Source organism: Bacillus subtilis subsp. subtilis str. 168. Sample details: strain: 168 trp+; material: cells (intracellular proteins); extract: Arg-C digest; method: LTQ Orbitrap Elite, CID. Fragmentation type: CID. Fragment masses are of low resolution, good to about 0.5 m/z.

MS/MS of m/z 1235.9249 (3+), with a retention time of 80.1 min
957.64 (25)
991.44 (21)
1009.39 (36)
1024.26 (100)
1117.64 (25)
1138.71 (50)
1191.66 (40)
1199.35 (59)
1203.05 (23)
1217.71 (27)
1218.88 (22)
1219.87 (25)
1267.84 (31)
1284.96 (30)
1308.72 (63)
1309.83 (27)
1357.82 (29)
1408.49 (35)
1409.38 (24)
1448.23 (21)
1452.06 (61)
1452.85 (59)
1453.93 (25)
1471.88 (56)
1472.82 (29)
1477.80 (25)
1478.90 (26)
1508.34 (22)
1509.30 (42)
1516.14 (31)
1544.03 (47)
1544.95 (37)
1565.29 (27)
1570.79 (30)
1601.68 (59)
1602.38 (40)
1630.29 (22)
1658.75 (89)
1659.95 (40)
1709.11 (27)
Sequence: LVGLGEKVDDLQEFDPESYVYGLFSDLVEKADD isolated at M+1
Assignment confidence: 75%
Alternative assignments: LVGLGEKVDDLQ[Deamidated]EFDPESYVYGLFSDLVEKADD (10%); something unlisted (15%)
Protein match: Signal recognition particle receptor FtsY (ftsY, P51835)
Fragment annotation (best match):
1024.26	y18++
1308.72	y12+
1199.35	b21++
1471.88	y13+
1138.71	y10+
1544.03	b14+
1191.66	b32+++
1544.95	b14+ isotope
1267.84	b12+
1570.79	y14+
1472.82	y13+ isotope
1357.82	b24++
1309.83	y12+ isotope
1117.64	b20++
1219.87	y21++
991.44	y9+